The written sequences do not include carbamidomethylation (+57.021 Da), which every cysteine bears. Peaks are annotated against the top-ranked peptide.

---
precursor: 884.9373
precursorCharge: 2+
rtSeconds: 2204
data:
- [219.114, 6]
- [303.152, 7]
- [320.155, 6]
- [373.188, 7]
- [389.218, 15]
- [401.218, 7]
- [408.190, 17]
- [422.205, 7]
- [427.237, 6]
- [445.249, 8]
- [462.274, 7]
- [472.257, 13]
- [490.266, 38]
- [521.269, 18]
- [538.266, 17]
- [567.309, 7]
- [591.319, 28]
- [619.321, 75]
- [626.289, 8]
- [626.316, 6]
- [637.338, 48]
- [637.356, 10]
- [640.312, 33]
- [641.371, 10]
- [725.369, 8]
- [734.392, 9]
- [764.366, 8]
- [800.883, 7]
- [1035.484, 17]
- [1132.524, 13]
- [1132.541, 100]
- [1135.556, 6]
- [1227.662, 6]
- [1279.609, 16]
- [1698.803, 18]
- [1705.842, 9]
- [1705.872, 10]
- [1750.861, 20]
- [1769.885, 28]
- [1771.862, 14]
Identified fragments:
| m/z | ion |
|---|---|
| 1132.541 | y12 |
| 619.321 | b6-18 |
| 637.338 | b6 |
| 490.266 | b5 |
| 640.312 | y13^2 |
| 408.190 | y4 |
| 1035.484 | y11 |
| 1279.609 | y13 |
| 389.218 | b4 |
| 472.257 | b5-18 |
| 734.392 | b7 |
| 764.366 | y15^2 |
| 462.274 | a5 |
| 219.114 | internal-AF |
Candidate: AVAFTFPGQGSQAVGM[+15.9949]GK 90%
Mods: oxidation on M16; Error: -0.8 ppm; Explained intensity: 58%; Bonds covered: 6 of 17; Taxon: Brucella abortus; Order taken from the database: A1-A3, G8-V14, G15-K18

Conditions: Sample species: Brucella abortus. Sample conditions: material: cell lysate; extract: Strep-tag affinity pull-down of MpcA (MagStrep XT beads). Proteins were proteolysed with trypsin. MS instrument: timsTOF Pro.